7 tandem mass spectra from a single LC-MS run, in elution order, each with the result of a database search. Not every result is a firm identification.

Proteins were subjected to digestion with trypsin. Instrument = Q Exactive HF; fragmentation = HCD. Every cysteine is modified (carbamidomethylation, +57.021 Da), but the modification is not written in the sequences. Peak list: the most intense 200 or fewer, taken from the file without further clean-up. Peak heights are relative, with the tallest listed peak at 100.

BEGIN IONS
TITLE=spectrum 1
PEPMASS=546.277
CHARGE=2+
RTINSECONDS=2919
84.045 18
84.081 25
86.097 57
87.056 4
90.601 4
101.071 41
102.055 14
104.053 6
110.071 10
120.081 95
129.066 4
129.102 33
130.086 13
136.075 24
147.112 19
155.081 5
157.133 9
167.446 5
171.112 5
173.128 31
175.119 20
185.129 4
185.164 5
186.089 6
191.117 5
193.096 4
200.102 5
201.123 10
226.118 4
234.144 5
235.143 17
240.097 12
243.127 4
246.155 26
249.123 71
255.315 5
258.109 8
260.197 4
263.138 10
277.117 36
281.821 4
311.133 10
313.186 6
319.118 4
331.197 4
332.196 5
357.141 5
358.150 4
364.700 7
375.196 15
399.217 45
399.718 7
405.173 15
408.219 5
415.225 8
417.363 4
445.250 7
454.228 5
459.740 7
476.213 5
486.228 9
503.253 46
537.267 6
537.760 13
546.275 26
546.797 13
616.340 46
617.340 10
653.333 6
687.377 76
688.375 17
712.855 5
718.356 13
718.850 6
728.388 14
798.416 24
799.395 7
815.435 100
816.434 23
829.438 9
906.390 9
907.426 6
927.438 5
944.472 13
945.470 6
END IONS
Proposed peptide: FEQALQEAR (medium) / FQEALQEAR (very low)
These differ by one swap of neighbours.
Marked peaks for the leading candidate: 175.119 (y1+), 246.155 (y2+), 375.196 (y3+), 503.253 (y4+), 616.340 (y5+), 687.377 (y6+), 815.435 (y7+), 408.219 (y7++), 944.472 (y8+), 277.117 (b2+), 405.173 (b3+), 476.213 (b4+), 486.228 (y4-NH3+), 243.127 (y4-H2O++), 798.416 (y7-NH3+), 399.217 (y7-H2O++), 927.438 (y8-NH3+), 249.123 (a2+), 537.267 (prec-H2O++), 537.760 (prec-NH3++), 546.275 (prec++), 157.133 (int(AL-CO)), 185.129 (int(AL)), 200.102 (int(QA)), 240.097 (int(EQ-H2O)), 258.109 (int(EQ)), 313.186 (int(QAL)), 84.045 (immonium E-H2O), 86.097 (immonium L/I), 101.071 (immonium Q), 102.055 (immonium E), 120.081 (immonium F), 399.718 (y7-H2O++ M+1), 617.340 (y5+ M+1), 688.375 (y6+ M+1), 816.434 (y7+ M+1), 945.470 (y8+ M+1)

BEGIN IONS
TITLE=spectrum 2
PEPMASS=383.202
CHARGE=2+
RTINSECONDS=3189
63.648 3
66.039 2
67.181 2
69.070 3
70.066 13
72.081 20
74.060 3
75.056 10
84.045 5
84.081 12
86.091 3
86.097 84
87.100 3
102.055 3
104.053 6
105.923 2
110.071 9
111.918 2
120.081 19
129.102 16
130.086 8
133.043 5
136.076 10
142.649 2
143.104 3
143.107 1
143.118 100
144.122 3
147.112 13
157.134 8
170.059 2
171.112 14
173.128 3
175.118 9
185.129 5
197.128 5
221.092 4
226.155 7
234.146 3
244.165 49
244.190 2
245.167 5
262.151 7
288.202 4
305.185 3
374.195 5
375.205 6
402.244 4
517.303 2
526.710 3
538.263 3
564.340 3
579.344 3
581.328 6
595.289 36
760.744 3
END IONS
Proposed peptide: GIGYMPK (fairly high)
Matched intensity: 69%; Backbone bonds with an ion: 5 of 6; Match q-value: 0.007; Order taken from the database: G1-I2
Marked peaks: 147.112 (y1+), 244.165 (y2+), 375.205 (y3+), 538.263 (y4+), 595.289 (y5+), 171.112 (b2+), 129.102 (y1-H2O+), 130.086 (y1-NH3+), 226.155 (y2-H2O+), 143.118 (a2+), 374.195 (prec-H2O++), 221.092 (int(GY)), 70.066 (immonium P), 84.081 (immonium K-NH3), 86.097 (immonium L/I), 104.053 (immonium M), 136.076 (immonium Y), 87.100 (immonium L/I M+1), 144.122 (a2+ M+1), 245.167 (y2+ M+1)

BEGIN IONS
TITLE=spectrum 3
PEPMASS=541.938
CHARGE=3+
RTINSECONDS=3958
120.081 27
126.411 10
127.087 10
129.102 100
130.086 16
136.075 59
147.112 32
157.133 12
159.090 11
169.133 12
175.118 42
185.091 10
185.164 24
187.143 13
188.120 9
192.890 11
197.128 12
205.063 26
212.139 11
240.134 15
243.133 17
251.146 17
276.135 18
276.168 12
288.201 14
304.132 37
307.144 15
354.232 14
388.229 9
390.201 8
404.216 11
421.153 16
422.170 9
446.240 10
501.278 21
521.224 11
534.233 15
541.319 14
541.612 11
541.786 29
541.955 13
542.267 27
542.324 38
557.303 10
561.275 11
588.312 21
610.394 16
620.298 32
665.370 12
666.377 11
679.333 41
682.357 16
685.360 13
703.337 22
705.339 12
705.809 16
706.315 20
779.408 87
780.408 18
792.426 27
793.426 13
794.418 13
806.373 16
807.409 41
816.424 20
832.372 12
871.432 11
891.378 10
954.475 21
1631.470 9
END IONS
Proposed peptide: LHLEDALEDSPQTR (high)
Matched intensity: 16%; Backbone bonds with an ion: 8 of 13; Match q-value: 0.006; Order taken from the database: L1-H2, L3-A6, P11-Q12
Marked peaks: 175.118 (y1+), 276.168 (y2+), 501.278 (y4+), 588.312 (y5+), 703.337 (y6+), 832.372 (y7+), 251.146 (b2+), 679.333 (b6+), 792.426 (b7+), 793.426 (b7+ M+1)

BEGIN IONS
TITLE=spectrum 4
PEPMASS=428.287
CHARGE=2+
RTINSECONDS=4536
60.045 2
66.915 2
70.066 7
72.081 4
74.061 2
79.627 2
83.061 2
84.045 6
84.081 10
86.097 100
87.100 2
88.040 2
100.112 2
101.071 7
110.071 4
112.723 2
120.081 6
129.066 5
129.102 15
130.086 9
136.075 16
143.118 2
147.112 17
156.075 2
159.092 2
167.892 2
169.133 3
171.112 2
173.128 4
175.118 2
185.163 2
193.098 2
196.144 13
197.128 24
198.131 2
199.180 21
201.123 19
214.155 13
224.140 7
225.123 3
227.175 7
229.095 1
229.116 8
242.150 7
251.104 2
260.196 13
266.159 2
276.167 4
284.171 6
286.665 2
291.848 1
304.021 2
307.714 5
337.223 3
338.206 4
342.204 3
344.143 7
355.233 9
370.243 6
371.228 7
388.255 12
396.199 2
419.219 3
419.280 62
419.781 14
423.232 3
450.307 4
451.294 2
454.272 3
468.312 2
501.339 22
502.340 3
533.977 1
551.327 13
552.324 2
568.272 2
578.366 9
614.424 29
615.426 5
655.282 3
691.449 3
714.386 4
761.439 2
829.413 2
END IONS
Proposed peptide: QLLIQIK (very low) / QLIIQLK (very low) / QILLQLK (very low)
The sequence fits with Ile and with Leu.
Marked peaks for the leading candidate: 147.112 (y1+), 260.196 (y2+), 388.255 (y3+), 501.339 (y4+), 614.424 (y5+), 307.714 (y5++), 242.150 (b2+), 355.233 (b3+), 468.312 (b4+), 129.102 (y1-H2O+), 130.086 (y1-NH3+), 370.243 (y3-H2O+), 371.228 (y3-NH3+), 224.140 (b2-H2O+), 225.123 (b2-NH3+), 337.223 (b3-H2O+), 338.206 (b3-NH3+), 450.307 (b4-H2O+), 451.294 (b4-NH3+), 578.366 (b5-H2O+), 691.449 (b6-H2O+), 101.071 (a1+), 214.155 (a2+), 419.280 (prec-H2O++), 199.180 (int(LL-CO)), 227.175 (int(LL)), 84.045 (immonium Q-NH3), 84.081 (immonium K-NH3), 86.097 (immonium L/I), 87.100 (immonium L/I M+1), 419.781 (prec-H2O++ M+1), 502.340 (y4+ M+1), 615.426 (y5+ M+1)

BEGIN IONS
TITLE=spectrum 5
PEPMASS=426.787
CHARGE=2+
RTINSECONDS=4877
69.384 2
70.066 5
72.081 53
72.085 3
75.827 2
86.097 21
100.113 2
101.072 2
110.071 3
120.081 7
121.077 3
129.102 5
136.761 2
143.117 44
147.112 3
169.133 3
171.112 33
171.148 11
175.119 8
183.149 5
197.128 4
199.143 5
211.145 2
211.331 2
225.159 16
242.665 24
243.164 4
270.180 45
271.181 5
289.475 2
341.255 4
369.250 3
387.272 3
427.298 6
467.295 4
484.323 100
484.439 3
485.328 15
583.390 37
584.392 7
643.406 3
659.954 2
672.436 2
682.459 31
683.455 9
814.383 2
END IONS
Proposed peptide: GLVVPVIR (medium)
Marked peaks: 175.119 (y1+), 387.272 (y3+), 484.323 (y4+), 242.665 (y4++), 583.390 (y5+), 682.459 (y6+), 171.112 (b2+), 270.180 (b3+), 369.250 (b4+), 467.295 (y4-NH3+), 143.117 (a2+), 341.255 (a4+), 169.133 (int(VP-CO)), 171.148 (int(VV-CO)), 197.128 (int(VP)), 199.143 (int(VV)), 70.066 (immonium P), 72.081 (immonium V), 86.097 (immonium L/I), 243.164 (y4++ M+1), 271.181 (b3+ M+1), 485.328 (y4+ M+1), 584.392 (y5+ M+1)

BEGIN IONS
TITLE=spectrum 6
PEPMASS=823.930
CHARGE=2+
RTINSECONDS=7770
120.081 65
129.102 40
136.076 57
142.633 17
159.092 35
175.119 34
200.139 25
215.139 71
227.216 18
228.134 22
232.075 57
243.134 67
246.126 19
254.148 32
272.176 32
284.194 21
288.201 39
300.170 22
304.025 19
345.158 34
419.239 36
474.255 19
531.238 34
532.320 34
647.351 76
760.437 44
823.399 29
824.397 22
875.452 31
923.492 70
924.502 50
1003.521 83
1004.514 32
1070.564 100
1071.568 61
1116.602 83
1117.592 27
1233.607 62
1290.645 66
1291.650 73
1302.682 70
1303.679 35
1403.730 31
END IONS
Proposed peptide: ACLWIQDLLMDLR (fairly high)
Matched intensity: 35%; Backbone bonds with an ion: 9 of 12; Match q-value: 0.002; Order taken from the database: A1-C2, L9-D11
Marked peaks: 175.119 (y1+), 288.201 (y2+), 647.351 (y5+), 760.437 (y6+), 875.452 (y7+), 1003.521 (y8+), 1116.602 (y9+), 1302.682 (y10+), 232.075 (b2+), 345.158 (b3+), 531.238 (b4+), 159.092 (immonium W), 1303.679 (y10+ M+1)

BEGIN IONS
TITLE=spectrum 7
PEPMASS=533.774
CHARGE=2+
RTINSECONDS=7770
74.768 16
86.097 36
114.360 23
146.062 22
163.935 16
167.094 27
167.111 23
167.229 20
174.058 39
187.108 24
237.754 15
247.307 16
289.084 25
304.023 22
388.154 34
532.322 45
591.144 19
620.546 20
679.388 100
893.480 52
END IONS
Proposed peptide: no confident match